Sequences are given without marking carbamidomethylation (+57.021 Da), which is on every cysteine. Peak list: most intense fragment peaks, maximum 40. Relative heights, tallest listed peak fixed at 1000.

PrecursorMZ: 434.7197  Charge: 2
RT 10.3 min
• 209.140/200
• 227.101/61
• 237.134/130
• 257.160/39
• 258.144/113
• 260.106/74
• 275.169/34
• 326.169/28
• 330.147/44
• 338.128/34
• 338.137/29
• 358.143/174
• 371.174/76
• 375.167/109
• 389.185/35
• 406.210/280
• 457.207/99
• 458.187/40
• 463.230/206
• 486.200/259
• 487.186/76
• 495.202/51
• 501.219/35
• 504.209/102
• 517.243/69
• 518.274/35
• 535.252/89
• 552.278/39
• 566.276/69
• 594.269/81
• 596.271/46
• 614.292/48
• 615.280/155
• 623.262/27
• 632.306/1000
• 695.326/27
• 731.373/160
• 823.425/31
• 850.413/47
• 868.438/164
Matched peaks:
* 275.169 = y2+
* 406.210 = y3+
* 535.252 = y4+
* 632.306 = y5+
* 731.373 = y6+
* 237.134 = b2+
* 463.230 = b4+
* 594.269 = b5+
* 257.160 = y2-H2O+
* 258.144 = y2-NH3+
* 389.185 = y3-NH3+
* 517.243 = y4-H2O+
* 614.292 = y5-H2O+
* 615.280 = y5-NH3+
* 209.140 = a2+
* 566.276 = a5+
* 868.438 = p+
* 227.101 = internal-PE
* 260.106 = internal-MQ
* 326.169 = internal-VPE
* 358.143 = internal-PEM
* 457.207 = internal-VPEM
* 486.200 = internal-PEMQ
Sequence: HVPEMQK (confidence 99%)
PTMs: none | Formula: C37H61N11O11S | Monoisotopic mass: 867.4273 Da | Precursor error: -2.8 ppm | Share of listed intensity explained: 81% | Backbone bonds with an ion: 5 of 6 | Protein's organism: Caulobacter vibrioides | Precursor neutral mass: 867.425 Da | Order taken from the database: Q6-K7

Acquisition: In terms of species, the sample is from Caulobacter vibrioides NA1000. The sample: strain: NA1000; medium: PYE. Cleaved with trypsin. Data were collected on timsTOF Pro.